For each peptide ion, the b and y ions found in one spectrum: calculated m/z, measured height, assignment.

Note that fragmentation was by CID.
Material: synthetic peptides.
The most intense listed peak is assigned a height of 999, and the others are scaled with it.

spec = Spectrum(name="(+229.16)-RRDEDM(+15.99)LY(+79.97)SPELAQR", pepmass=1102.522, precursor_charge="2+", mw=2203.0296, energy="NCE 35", mass=[374.215, 386.271, 400.717, 487.299, 522.232, 542.372, 657.399, 713.394, 746.329, 774.326, 786.442, 794.855, 800.426, 859.376, 901.469, 909.890, 915.918, 951.437, 1015.466, 1043.456, 1048.504, 1156.540, 1161.588, 1303.575, 1404.618, 1418.602, 1491.650, 1547.645, 1662.672, 1717.745, 1818.773], RelativeIntensity=[20, 100, 10, 160, 10, 80, 390, 250, 40, 20, 100, 50, 50, 70, 999, 50, 80, 30, 160, 150, 390, 20, 50, 539, 50, 70, 30, 120, 50, 80, 20], assignment=["y3", "b1", "y7++", "y4", "y8++", "b2", "b3", "y6", "b9++", "y12++", "b4", "b10++", "y7", "b11++", "b5", "y14++", "b12++", "b13++", "b14++", "y8", "b6", "y9", "b7", "y10", "b8", "y11", "b9", "y12", "y13", "b11", "y14"])

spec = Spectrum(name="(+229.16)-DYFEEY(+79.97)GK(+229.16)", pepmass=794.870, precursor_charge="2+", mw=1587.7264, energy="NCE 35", mass=[345.197, 376.276, 433.297, 508.260, 622.776, 655.329, 676.327, 784.371, 805.369, 913.414, 934.412, 1081.480, 1156.444, 1213.465, 1244.544], RelativeIntensity=[859, 220, 230, 669, 10, 829, 599, 569, 60, 639, 30, 929, 290, 140, 999], assignment=["b1", "y1", "y2", "b2", "y7++", "b3", "y3", "b4", "y4", "b5", "y5", "y6", "b6", "b7", "y7"])

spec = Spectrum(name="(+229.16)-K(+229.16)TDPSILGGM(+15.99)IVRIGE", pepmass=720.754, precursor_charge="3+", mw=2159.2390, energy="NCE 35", mass=[344.742, 402.255, 450.781, 474.267, 494.297, 550.839, 573.336, 587.428, 607.381, 630.853, 635.892, 664.403, 679.379, 686.420, 688.476, 737.921, 794.463, 803.503, 843.997, 890.476, 922.047, 947.498, 1060.582, 1357.751], RelativeIntensity=[10, 999, 10, 20, 50, 90, 50, 20, 80, 30, 30, 30, 10, 20, 120, 20, 20, 30, 30, 20, 10, 50, 30, 150], assignment=["b2++", "b3++", "b4++", "y4", "b5++", "b6++", "y5", "b1", "b7++", "y12++", "b8++", "b9++", "y13++", "y6", "b2", "b10++", "b11++", "b3", "b12++", "y8", "b13++", "y9", "y10", "y13"])

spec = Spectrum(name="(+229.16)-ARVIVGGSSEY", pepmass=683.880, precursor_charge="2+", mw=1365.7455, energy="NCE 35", mass=[301.207, 384.768, 413.279, 441.790, 457.308, 485.188, 528.822, 533.780, 542.209, 556.377, 593.343, 599.231, 669.461, 698.299, 768.529, 825.551, 882.572, 969.604, 1056.636, 1066.553, 1185.679], RelativeIntensity=[10, 30, 20, 30, 20, 60, 120, 10, 20, 30, 999, 20, 80, 10, 100, 30, 40, 60, 50, 10, 40], assignment=["b1", "b5++", "b6++", "b7++", "b2", "y4", "b9++", "y10++", "y5", "b3", "b10++", "y6", "b4", "y7", "b5", "b6", "b7", "b8", "b9", "y10", "b10"])

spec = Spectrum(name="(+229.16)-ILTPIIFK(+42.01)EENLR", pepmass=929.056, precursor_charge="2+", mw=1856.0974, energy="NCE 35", mass=[343.254, 402.246, 456.338, 531.289, 557.386, 660.331, 767.523, 830.437, 842.000, 880.607, 977.505, 1027.675, 1090.589, 1197.781, 1203.673, 1300.726, 1326.823, 1401.774, 1455.866, 1514.858, 1569.909, 1682.993], RelativeIntensity=[180, 30, 250, 70, 350, 20, 80, 60, 40, 140, 130, 40, 100, 50, 40, 999, 80, 370, 50, 430, 30, 30], assignment=["b1", "y3", "b2", "y4", "b3", "y5", "b5", "y6", "b12++", "b6", "y7", "b7", "y8", "b8", "y9", "y10", "b9", "y11", "b10", "y12", "b11", "b12"])

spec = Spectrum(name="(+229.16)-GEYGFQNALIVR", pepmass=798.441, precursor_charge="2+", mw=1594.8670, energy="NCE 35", mass=[274.187, 287.192, 343.221, 387.271, 416.234, 480.785, 500.355, 571.393, 579.298, 636.319, 655.349, 685.436, 783.387, 813.494, 911.446, 960.562, 1017.584, 1025.489, 1096.526, 1180.647, 1209.610, 1309.690, 1322.694, 1421.763], RelativeIntensity=[26, 102, 77, 154, 256, 51, 307, 102, 128, 205, 51, 461, 384, 102, 256, 128, 307, 179, 999, 384, 487, 102, 154, 512], assignment=["y2", "b1", "y6++", "y3", "b2", "y8++", "y4", "y5", "b3", "b4", "y11++", "y6", "b5", "y7", "b6", "y8", "y9", "b7", "b8", "y10", "b9", "y11", "b10", "b11"])

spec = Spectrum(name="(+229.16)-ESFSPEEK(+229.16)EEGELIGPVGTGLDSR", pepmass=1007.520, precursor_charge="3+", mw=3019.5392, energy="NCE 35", mass=[359.213, 377.178, 446.245, 547.283, 593.313, 648.331, 680.345, 696.874, 705.353, 761.396, 804.421, 825.917, 854.428, 901.474, 906.441, 918.949, 958.495, 975.491, 993.539, 1032.033, 1035.483, 1058.060, 1060.544, 1071.579, 1109.070, 1158.604, 1171.108, 1184.663, 1187.115, 1214.624, 1237.639, 1266.150, 1288.158, 1313.706, 1322.692, 1331.674, 1370.727, 1380.205, 1392.741, 1423.721, 1499.770, 1628.813, 1650.826, 1836.890], RelativeIntensity=[60, 20, 40, 40, 60, 20, 130, 100, 90, 160, 20, 220, 90, 160, 100, 410, 470, 619, 50, 480, 90, 100, 180, 130, 30, 110, 160, 130, 40, 90, 40, 20, 40, 20, 70, 170, 190, 999, 10, 90, 40, 20, 20, 20], assignment=["b1", "y3", "b2", "y5", "b3", "y6", "b4", "b8++", "y7", "b9++", "y8", "b10++", "b11++", "y9", "b6", "b12++", "y10", "b13++", "y17++", "b14++", "b7", "y18++", "b15++", "y11", "b16++", "b17++", "y20++", "y12", "b18++", "y21++", "b19++", "b20++", "y22++", "y13", "b21++", "y23++", "y14", "b22++", "b8", "b23++", "y15", "y16", "b10", "b12"])

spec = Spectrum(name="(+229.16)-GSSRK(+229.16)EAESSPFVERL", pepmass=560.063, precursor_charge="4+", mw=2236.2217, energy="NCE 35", mass=[288.203, 368.557, 380.721, 392.236, 417.246, 435.251, 464.261, 487.811, 493.272, 516.314, 525.623, 532.275, 540.965, 552.332, 574.646, 607.668, 650.683, 652.372, 663.382, 695.888, 739.404, 760.435, 847.467, 861.465, 934.499], RelativeIntensity=[20, 70, 30, 10, 10, 80, 30, 30, 80, 40, 20, 999, 30, 30, 80, 80, 160, 10, 50, 60, 30, 60, 20, 40, 20], assignment=["y2", "b6+++", "y6++", "b7+++", "y3", "b8+++", "b9+++", "b5++", "b10+++", "y4", "b11+++", "y9++", "y12+++", "b6++", "b12+++", "b13+++", "b14+++", "b8++", "y5", "b9++", "b10++", "y6", "y7", "b12++", "y8"])